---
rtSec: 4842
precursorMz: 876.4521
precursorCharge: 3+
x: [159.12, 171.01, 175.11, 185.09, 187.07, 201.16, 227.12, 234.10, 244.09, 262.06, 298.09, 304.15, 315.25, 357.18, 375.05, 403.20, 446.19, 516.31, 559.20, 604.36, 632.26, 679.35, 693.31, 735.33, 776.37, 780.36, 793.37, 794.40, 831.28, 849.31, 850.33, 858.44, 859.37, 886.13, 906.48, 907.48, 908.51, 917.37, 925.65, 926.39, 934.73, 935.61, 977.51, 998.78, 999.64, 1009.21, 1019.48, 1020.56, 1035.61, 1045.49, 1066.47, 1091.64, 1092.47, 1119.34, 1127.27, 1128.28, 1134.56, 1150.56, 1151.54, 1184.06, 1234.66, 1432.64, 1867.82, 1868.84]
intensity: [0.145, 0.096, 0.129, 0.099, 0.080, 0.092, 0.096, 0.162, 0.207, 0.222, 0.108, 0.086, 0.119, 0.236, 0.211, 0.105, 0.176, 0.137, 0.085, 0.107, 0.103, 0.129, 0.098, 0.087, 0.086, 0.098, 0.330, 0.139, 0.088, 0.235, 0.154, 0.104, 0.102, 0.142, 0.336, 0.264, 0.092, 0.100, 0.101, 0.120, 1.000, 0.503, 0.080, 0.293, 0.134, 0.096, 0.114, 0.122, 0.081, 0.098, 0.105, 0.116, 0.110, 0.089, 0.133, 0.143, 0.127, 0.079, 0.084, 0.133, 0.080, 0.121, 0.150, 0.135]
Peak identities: y1 = 175.11; y2 = 304.15; y3 = 403.20; y4 = 516.31; y5 = 679.35; y6 = 793.37; y7 = 906.48; y8 = 1019.48; y9 = 1134.56; y13 = 1432.64; y16^2+ = 886.13; y17 = 1867.82; y17^2+ = 934.73; y18^2+ = 998.78; y19^2+ = 1091.64; y20^2+ = 1127.27; y21^2+ = 1184.06; b2 = 262.06; b3 = 375.05; b4 = 446.19; b5 = 632.26; y6-NH3 = 776.37; y17-H2O^2+ = 925.65; b2-H2O = 244.09; b3-H2O = 357.18; a2 = 234.10; immonium W = 159.12; y6 iso1 = 794.40; y17 iso1 = 1868.84
What it could be:
  C(cam)TLAWKPPLQD(-h2o)GGSDIINYIVER (about even, 55%)
  C(cam)TLAWKPPLQDGGS(-h2o)DIINYIVER (less likely, 20%)
  C(cam)TLAWKPPLQDGGSD(-h2o)IINYIVER (less likely, 5%)
These differ only in where the modification sits.
Protein match: Titin (TTN, Q8WZ42) | Taxon: Homo sapiens | Neutral mass: 2626.334 Da

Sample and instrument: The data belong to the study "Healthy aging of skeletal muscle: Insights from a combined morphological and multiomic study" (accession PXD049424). The origin of the sample is Homo sapiens. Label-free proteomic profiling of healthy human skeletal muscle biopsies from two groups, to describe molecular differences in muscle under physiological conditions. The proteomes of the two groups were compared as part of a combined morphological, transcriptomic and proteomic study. The sample: material: skeletal muscle biopsy; clinical group: healthy (no neuromuscular disorder); extract: whole tissue protein lysate, tryptic digest. For digestion, trypsin was used. Precursors were fragmented using HCD; instrument: Orbitrap Fusion Lumos. Fragment tolerance: 0.5 m/z.